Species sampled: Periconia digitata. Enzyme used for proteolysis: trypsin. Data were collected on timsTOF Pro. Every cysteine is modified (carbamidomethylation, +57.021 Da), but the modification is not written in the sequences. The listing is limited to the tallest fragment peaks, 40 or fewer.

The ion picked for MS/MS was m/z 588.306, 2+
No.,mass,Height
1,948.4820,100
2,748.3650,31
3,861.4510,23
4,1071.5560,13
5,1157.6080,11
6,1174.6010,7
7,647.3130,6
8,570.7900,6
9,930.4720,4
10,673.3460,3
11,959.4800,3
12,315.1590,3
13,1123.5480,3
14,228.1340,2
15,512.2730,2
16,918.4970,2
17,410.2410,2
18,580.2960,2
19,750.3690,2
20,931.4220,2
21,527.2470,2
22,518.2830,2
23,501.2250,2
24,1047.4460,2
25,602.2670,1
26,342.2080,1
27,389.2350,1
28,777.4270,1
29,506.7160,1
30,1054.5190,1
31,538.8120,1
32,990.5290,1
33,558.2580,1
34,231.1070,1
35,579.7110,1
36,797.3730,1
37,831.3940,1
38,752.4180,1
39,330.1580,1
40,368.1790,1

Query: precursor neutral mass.
The calculation (m/z − 1.00728) × 2 returns 1174.597 Da.

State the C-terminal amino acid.
Lysine, symbol K.

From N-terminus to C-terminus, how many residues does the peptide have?
Residue count: 10.

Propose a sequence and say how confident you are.
NLSLTEELEK (0.99)

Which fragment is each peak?
y8 (948.4820), y6 (748.3650), y7 (861.4510), y5 (647.3130), y8-H2O (930.4720), y5-H2O^2+ (315.1590), b2 (228.1340), b5-NH3 (512.2730), b4-H2O (410.2410), y4 (518.2830), y3 (389.2350)

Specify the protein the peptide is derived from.
DASH complex subunit ASK1 (PDIGIT_LOCUS305, A0A9W4XD17), residues 11 to 20.

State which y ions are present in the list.
y3, y4, y5, y6, y7 and y8.